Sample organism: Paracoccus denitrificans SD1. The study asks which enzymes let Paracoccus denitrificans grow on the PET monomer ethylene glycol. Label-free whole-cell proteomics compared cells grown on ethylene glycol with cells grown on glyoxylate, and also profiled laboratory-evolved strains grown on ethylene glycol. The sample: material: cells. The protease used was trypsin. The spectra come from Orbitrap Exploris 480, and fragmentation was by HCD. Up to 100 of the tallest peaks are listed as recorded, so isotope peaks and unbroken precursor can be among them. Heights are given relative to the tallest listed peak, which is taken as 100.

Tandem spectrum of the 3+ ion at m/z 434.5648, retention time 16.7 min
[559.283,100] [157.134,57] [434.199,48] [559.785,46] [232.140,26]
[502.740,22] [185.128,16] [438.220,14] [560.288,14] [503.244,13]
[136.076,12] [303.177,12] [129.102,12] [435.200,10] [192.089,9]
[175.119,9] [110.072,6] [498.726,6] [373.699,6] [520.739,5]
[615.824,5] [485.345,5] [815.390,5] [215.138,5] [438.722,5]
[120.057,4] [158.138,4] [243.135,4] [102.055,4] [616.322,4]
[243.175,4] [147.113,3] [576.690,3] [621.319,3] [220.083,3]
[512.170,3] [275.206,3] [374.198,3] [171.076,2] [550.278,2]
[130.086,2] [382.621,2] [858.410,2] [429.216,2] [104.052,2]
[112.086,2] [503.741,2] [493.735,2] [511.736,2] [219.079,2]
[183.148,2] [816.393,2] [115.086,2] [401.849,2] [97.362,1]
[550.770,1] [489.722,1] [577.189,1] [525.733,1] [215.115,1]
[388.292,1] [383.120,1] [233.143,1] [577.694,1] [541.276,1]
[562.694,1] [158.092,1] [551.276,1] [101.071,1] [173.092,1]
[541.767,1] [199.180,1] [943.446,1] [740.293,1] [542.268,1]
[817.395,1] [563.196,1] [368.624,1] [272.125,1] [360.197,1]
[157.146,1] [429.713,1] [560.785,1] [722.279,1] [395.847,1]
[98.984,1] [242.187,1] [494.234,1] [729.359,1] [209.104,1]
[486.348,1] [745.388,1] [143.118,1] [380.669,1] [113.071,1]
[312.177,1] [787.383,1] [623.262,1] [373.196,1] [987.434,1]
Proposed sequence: AILEESRAEQR
Confidence: 0.99
Mods: none
Theoretical neutral mass: 1300.6735 Da
Precursor mass error: -0.7 ppm
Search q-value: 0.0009
Protein match: 30S ribosomal protein S1 (Pden_3786, A1B8K8)
Organism: Paracoccus denitrificans
Order taken from the database: S6-E9
Matched peaks:
m/z 101.071: immonium Q
m/z 102.055: immonium E
m/z 112.086: immonium R-NH3
m/z 157.134: a2
m/z 158.092: y1-NH3
m/z 158.138: a2 isotope
m/z 175.119: y1
m/z 185.128: b2
m/z 215.138: int(LE-CO)
m/z 243.135: int(LE)
m/z 303.177: y2
m/z 373.699: y6^2
m/z 374.198: y6^2 isotope
m/z 429.216: y7-H2O^2
m/z 429.713: y7-H2O^2 isotope
m/z 438.220: y7^2
m/z 438.722: y7^2 isotope
m/z 493.735: y8-H2O^2
m/z 494.234: y8-H2O^2 isotope
m/z 502.740: y8^2
m/z 503.244: y8^2 isotope
m/z 550.278: y9-H2O^2
m/z 550.770: y9-NH3^2
m/z 551.276: y9-NH3^2 isotope
m/z 559.283: y9^2
m/z 559.785: y9^2 isotope
m/z 560.288: y9^2 2nd isotope
m/z 560.785: y9^2 3rd isotope
m/z 615.824: y10^2
m/z 616.322: y10^2 isotope
m/z 729.359: y6-NH3
m/z 858.410: y7-NH3